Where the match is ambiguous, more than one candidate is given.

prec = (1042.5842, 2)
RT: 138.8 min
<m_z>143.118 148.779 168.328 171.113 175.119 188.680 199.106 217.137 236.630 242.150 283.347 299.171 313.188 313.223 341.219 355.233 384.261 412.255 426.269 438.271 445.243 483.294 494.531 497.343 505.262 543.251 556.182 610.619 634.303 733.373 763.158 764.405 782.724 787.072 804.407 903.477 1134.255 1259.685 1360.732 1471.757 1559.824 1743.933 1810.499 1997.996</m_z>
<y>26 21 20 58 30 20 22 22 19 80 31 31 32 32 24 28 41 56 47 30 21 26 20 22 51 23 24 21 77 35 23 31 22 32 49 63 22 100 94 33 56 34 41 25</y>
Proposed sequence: GIAVALAQTGLSVVAVETQEK 99%
Formula: C91H158N24O31
Monoisotopic mass: 2083.1525 Da
Share of listed intensity explained: 60%
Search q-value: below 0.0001
Organism: Dicentrarchus labrax
Measured neutral mass: 2083.154 Da
Order not fixed by the main ion series: G1-I2, A7-Q8, G10-V13, T18-K21
Peak annotations: 143.118 a2, 171.113 b2, 242.150 b3, 313.188 internal-LAQ, 313.223 a4, 341.219 b4, 355.233 internal-IAVA, 384.261 a5, 412.255 b5, 505.262 y4, 634.303 y5, 733.373 y6, 804.407 y7, 903.477 y8, 1259.685 y12, 1360.732 y13, 1471.757 y14-NH3, 1559.824 y15, 1743.933 y17

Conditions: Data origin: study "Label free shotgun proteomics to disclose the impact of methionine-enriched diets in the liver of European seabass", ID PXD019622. The biological source of the sample is Dicentrarchus labrax. Recorded for this sample: material: liver; time: 85 days of feeding. Digested with trypsin. Spectrometer: Q Exactive.